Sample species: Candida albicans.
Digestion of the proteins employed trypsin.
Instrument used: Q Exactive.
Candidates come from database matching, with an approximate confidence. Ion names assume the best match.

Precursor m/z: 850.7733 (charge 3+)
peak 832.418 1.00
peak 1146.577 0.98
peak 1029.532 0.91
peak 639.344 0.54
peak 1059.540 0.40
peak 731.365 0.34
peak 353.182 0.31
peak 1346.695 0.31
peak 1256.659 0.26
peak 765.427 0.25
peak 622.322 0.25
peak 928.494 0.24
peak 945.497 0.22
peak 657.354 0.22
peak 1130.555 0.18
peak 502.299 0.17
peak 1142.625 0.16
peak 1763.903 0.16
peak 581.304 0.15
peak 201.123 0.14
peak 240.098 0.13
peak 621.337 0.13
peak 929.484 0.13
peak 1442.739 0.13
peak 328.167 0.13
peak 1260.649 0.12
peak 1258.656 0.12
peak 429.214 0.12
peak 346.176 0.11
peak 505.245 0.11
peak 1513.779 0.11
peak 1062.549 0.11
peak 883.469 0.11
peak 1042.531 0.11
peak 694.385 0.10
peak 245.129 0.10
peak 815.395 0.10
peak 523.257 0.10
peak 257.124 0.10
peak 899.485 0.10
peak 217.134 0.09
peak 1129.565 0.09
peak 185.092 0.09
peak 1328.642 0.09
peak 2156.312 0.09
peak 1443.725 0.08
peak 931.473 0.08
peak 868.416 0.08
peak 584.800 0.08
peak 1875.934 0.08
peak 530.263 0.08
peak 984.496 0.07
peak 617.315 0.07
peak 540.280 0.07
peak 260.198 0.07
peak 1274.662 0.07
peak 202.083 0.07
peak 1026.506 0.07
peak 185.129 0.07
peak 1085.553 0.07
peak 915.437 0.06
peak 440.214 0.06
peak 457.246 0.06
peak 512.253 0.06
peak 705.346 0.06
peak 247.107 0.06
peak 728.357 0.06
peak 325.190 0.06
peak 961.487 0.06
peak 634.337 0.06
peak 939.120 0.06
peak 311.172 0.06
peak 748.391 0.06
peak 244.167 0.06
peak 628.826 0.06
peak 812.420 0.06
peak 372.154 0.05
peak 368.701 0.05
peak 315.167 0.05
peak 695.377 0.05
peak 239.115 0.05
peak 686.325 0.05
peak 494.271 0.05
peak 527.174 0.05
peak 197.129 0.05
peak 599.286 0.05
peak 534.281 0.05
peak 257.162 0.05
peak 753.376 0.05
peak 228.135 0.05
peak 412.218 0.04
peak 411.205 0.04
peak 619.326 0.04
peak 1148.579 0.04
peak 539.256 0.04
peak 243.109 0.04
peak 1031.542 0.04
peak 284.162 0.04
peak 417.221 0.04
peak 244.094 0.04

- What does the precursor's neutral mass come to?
  The calculation (m/z − 1.00728) × 3 returns 2549.298 Da.

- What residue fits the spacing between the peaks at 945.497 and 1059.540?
  Taking the difference yields 114.043, in agreement with asparagine (N), residue mass 114.043.

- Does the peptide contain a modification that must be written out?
  None to report.

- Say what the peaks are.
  {"y2": 260.20, "y4": 502.30, "y5": 617.32, "y6": 731.37, "y7": 832.42, "y8": 945.50, "y9": 1059.54, "y10": 1146.58, "y12": 1346.70, "b2": 257.12, "b4": 457.25, "b6": 657.35, "y7-NH3": 815.40, "y9-NH3": 1042.53, "y10-NH3": 1129.57, "y11-H2O^2": 621.34, "y17-H2O": 1875.93, "b2-H2O": 239.12, "b2-NH3": 240.10, "b3-NH3": 353.18, "b4-NH3": 440.21, "b5-H2O": 540.28, "b6-H2O": 639.34, "b8-H2O": 883.47, "b9-H2O": 984.50, "b10-H2O": 1085.55, "internal-VP": 197.13, "internal-LS": 201.12, "internal-SN": 202.08, "internal-PF-CO": 217.13, "internal-NI": 228.14, "internal-NQ": 243.11, "internal-PF": 245.13, "internal-ISN": 315.17, "internal-PFT-H2O": 328.17, "internal-PFT": 346.18}

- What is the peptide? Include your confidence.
  QQLSTVPFTTTSISNITNDNQIK
Confidence in the match: 99%
Competing matches: nothing close
Another precursor seems to contribute: AIAGENITYALSGYVR [z=2] - b2 185.13, y4 494.27, y5 581.30, y6 694.39, y7 765.43, y8 928.49, y9 1029.53, y10 1142.63, y11 1256.66